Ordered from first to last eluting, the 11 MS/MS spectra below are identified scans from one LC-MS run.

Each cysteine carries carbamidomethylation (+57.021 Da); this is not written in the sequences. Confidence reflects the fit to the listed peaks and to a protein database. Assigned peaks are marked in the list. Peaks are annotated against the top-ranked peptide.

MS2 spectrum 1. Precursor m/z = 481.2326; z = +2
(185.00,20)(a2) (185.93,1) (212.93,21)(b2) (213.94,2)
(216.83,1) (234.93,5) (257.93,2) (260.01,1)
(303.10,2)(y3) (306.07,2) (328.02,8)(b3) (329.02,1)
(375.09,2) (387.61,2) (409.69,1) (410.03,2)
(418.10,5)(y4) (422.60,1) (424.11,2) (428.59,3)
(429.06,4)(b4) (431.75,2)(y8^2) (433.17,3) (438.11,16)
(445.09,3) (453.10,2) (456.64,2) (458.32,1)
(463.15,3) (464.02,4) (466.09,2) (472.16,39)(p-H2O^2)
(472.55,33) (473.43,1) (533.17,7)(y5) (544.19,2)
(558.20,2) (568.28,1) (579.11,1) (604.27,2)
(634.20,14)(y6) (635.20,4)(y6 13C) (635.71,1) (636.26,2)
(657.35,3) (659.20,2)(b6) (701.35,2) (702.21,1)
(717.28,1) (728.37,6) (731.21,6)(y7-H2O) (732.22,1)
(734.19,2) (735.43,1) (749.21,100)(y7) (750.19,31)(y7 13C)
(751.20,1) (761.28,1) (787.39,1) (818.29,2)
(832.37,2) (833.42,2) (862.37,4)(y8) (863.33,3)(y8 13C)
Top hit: VLDTDDGAR
Match confidence: firm, 99%
Other contenders: none found
Theoretical neutral mass: 960.4512 Da
Backbone bonds with an ion: 6 of 8
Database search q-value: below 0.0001
Stretches of unproven order: G7-R9

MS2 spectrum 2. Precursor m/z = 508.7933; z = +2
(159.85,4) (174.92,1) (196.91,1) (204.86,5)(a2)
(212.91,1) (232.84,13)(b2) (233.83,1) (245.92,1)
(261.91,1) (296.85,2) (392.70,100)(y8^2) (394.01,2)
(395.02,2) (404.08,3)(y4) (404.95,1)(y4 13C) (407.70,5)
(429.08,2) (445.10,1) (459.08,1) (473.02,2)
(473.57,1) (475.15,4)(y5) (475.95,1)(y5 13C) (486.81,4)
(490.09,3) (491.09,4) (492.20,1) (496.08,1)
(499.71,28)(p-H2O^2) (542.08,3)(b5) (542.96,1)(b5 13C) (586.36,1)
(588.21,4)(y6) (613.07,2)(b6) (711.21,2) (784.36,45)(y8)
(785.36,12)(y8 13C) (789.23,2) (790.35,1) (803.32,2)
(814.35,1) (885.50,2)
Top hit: MTPVLAGTVK
Match confidence: firm, 99%
Other contenders: none found
Theoretical neutral mass: 1015.5736 Da
Backbone bonds with an ion: 4 of 9
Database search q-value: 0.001
Stretches of unproven order: M1-T2, P3-V4, G7-K10

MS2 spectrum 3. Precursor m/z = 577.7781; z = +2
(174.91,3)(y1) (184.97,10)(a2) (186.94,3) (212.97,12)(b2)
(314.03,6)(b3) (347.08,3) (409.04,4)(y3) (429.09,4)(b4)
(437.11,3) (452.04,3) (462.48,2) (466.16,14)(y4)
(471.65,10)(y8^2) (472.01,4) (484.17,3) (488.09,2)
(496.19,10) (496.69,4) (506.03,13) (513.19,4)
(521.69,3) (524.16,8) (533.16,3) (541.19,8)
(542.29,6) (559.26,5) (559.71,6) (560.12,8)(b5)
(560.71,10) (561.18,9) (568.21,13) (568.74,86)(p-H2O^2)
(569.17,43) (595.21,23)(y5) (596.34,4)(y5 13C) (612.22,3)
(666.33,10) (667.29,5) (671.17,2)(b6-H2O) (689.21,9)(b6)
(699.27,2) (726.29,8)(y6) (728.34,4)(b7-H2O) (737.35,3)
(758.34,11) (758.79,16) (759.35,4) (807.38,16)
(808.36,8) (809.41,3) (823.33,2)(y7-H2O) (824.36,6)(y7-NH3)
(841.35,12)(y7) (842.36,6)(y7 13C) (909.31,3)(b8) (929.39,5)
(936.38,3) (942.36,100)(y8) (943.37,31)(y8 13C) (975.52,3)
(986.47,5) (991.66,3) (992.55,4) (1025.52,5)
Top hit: VITDMEGYAR
Match confidence: firm, 99%
Other contenders: none found
Theoretical neutral mass: 1153.5438 Da
Backbone bonds with an ion: 8 of 9
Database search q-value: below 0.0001
Stretches of unproven order: V1-I2

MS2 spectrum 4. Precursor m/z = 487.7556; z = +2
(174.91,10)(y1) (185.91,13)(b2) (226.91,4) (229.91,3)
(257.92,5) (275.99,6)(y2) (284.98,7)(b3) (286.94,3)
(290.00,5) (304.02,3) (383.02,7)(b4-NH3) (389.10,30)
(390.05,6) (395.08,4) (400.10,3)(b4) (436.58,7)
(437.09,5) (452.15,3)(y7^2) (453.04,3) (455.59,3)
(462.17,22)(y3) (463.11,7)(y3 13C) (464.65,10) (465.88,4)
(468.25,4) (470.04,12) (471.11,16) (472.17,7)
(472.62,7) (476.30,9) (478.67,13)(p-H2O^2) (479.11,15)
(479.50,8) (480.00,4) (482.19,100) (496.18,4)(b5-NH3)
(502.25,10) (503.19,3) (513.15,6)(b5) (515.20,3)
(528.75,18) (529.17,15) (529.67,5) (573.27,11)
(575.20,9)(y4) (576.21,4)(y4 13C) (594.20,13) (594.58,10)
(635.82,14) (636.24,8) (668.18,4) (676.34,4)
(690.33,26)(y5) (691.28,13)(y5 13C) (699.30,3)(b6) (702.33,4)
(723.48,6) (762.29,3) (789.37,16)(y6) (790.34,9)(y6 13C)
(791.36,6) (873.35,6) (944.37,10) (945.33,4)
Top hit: ANVDIWTR
Match confidence: firm, 99%
Other contenders: none found
Theoretical neutral mass: 973.4981 Da
Backbone bonds with an ion: 7 of 7
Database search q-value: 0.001
Stretches of unproven order: none

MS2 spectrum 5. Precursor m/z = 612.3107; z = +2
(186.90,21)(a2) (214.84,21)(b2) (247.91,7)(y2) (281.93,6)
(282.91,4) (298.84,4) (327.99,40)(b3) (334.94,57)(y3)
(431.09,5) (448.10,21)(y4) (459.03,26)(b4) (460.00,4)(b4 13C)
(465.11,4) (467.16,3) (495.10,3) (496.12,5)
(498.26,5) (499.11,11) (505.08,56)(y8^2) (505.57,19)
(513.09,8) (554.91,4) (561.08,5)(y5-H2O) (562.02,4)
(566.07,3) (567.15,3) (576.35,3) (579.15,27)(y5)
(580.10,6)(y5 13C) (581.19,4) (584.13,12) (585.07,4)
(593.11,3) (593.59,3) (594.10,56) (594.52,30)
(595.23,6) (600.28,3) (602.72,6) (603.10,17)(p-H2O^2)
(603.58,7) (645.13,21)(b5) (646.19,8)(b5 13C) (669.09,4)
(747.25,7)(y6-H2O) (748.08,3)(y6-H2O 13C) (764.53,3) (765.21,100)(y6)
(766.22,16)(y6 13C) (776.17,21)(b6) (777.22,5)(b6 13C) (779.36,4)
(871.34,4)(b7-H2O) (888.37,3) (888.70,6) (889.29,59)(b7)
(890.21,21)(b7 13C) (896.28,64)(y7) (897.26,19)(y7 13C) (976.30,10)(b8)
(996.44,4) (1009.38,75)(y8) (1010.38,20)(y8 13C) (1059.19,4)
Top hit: DVLMWMLSTK
Match confidence: firm, 99%
Other contenders: none found
Theoretical neutral mass: 1222.6090 Da
Backbone bonds with an ion: 7 of 9
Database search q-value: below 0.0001
Stretches of unproven order: D1-V2, T9-K10

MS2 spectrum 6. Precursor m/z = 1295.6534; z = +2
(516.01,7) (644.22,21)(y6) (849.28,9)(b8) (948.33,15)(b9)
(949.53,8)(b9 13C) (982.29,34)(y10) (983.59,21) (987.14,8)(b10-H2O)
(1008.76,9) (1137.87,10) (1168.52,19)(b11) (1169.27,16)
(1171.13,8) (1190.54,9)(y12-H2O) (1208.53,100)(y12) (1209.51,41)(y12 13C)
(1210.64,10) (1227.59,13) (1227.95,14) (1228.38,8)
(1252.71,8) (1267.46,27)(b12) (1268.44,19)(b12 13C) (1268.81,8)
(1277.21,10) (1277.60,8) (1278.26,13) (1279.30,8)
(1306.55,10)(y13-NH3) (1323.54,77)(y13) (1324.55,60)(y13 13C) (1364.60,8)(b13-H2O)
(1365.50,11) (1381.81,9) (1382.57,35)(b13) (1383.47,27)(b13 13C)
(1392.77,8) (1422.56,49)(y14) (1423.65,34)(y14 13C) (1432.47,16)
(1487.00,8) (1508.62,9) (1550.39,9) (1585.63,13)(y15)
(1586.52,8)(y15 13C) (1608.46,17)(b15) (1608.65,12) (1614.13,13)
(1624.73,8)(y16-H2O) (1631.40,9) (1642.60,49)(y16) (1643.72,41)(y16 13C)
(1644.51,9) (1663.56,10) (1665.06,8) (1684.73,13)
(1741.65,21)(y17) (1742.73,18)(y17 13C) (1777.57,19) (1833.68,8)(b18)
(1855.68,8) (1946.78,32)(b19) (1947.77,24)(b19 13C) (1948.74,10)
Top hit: AIDSSFDIVGYVDPEPAGLPGLTEK
Match confidence: good, 90%
Other contenders: none found
Theoretical neutral mass: 2589.2850 Da
Backbone bonds with an ion: 9 of 24
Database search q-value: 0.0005
Stretches of unproven order: A1-I8, P14-E15, P16-G18, P20-K25

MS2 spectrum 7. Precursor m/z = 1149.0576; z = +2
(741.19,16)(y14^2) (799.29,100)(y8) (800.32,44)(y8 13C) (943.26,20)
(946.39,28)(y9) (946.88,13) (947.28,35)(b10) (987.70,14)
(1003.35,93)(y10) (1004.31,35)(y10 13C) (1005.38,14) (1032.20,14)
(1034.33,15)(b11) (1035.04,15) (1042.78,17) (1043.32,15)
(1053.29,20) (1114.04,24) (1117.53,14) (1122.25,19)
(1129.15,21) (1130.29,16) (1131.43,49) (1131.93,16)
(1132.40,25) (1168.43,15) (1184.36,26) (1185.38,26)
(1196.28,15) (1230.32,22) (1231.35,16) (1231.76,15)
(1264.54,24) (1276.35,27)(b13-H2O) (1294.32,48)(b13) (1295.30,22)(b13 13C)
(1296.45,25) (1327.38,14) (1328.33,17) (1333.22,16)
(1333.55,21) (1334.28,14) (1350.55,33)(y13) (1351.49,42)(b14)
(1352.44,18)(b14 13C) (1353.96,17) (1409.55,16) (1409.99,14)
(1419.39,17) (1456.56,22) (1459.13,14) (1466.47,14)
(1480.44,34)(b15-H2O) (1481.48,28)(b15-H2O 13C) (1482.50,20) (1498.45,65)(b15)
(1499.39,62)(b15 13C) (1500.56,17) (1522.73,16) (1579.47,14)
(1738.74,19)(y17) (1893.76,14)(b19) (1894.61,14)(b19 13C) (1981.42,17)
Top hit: TDAAAEAADMSLFGFPNLASLGK
Match confidence: good, 90%
Other contenders: none found
Theoretical neutral mass: 2296.1045 Da
Backbone bonds with an ion: 8 of 22
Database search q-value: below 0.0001
Stretches of unproven order: T1-E6, A7-D9, L12-F13, P16-A19, S20-K23

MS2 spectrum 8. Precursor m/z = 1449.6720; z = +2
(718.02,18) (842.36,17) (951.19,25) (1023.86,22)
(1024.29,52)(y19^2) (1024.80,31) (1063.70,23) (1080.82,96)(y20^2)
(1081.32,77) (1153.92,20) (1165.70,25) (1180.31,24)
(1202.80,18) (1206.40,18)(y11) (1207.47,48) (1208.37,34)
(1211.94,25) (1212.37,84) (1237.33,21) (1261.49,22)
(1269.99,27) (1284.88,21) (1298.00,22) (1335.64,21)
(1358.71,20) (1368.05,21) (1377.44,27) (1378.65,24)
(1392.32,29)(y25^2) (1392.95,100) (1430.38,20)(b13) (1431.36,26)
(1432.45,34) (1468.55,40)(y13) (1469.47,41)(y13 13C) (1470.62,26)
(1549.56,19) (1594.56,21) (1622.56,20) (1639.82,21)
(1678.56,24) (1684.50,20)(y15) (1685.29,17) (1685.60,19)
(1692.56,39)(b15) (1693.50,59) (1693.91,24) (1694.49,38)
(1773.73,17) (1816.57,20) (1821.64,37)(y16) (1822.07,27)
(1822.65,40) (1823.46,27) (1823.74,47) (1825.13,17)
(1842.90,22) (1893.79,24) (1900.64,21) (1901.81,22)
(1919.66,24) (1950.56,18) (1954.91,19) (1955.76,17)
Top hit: DFVDFDIPGAHTDFDSVEGLQAIFDK
Match confidence: good, 90%
Other contenders: none found
Theoretical neutral mass: 2897.3396 Da
Backbone bonds with an ion: 7 of 25
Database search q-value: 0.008
From protein: Proline--tRNA ligase (proS, A0A7Y2R2I3)
Stretches of unproven order: F2-D6, P8-A10, T12-D13, F14-D15, S16-K26

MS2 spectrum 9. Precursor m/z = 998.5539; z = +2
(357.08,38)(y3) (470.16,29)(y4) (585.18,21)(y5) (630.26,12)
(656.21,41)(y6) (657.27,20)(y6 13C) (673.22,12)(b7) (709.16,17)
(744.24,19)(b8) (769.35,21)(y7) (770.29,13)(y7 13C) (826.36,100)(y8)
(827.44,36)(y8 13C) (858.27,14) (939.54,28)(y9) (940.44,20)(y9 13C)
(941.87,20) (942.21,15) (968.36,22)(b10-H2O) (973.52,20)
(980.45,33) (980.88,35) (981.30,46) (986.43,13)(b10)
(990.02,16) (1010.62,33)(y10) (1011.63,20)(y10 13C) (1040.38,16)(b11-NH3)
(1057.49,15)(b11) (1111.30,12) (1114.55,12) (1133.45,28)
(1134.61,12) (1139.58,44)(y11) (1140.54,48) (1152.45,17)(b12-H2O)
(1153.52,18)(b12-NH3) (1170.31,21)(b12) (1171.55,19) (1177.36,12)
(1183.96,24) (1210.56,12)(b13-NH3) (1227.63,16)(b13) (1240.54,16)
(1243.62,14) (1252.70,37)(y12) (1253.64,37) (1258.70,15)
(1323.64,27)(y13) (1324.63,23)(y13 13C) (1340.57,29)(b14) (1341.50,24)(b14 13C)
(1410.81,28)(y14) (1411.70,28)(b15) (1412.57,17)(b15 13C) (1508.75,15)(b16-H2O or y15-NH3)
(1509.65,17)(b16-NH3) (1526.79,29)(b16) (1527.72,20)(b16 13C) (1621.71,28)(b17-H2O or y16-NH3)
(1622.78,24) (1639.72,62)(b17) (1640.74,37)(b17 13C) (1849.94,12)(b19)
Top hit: QAASLDSALEALGIADLPLK
Match confidence: firm, 99%
Other contenders: none found
Theoretical neutral mass: 1995.0888 Da
Backbone bonds with an ion: 13 of 19
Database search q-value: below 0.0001
From protein: 2-oxoadipate dioxygenase/decarboxylase (HLI17_05885, A0A7Y2R254)
Stretches of unproven order: Q1-D6, P18-L19

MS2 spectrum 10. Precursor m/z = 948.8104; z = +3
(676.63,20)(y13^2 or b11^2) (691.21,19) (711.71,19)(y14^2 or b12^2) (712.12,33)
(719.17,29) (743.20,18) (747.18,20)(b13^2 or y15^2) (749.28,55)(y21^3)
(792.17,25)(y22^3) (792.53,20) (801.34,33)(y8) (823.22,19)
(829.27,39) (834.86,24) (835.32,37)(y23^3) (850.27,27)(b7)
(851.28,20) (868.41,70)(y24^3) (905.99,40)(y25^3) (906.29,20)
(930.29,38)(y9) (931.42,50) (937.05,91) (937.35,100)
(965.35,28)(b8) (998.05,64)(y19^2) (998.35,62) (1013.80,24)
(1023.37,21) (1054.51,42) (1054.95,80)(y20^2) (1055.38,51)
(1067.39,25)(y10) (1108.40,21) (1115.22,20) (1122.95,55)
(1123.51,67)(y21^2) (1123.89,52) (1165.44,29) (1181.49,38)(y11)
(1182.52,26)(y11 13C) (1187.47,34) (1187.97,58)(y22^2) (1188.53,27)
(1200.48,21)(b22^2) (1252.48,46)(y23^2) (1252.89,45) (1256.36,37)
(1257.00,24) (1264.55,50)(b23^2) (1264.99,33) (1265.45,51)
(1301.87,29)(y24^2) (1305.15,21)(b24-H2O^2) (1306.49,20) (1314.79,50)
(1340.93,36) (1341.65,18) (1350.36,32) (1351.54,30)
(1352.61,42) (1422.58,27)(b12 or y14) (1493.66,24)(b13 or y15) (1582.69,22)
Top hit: EIVEEHLDLCLAAGINHEGINAEVAK
Match confidence: firm, 99%
Other contenders: none found
Theoretical neutral mass: 2843.4124 Da
Backbone bonds with an ion: 14 of 25
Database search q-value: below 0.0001
Stretches of unproven order: L9-I15, G19-A22, V24-K26

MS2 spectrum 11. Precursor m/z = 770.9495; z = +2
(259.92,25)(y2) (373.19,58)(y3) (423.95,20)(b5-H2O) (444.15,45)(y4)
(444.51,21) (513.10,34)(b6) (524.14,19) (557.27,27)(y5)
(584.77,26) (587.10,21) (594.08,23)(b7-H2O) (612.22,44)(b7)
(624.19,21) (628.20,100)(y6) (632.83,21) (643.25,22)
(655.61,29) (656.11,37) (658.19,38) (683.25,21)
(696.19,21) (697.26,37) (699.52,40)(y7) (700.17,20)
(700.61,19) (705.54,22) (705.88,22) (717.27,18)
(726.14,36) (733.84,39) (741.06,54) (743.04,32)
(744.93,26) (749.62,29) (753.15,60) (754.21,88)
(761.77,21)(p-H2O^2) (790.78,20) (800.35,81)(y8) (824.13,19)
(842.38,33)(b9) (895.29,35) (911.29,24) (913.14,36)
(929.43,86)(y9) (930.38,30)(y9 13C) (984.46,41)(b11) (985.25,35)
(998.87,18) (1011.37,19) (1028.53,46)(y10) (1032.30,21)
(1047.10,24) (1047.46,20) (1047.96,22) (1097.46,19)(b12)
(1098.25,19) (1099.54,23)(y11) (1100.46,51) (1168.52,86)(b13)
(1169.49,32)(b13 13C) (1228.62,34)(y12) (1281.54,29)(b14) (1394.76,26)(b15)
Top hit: GALAEAVETAALAILK
Match confidence: firm, 99%
Other contenders: none found
Theoretical neutral mass: 1539.8872 Da
Backbone bonds with an ion: 12 of 15
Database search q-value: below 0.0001
Stretches of unproven order: G1-A4

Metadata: The sample analysed here came from Rhizobium cf. leguminosarum. Conditions of this sample: material: whole cell lysate; treatment: sulfoquinovose. The proteins were cleaved with trypsin. The spectra come from LTQ Orbitrap Elite, and fragmentation was by CID. Fragment m/z values are accurate only to about 0.5.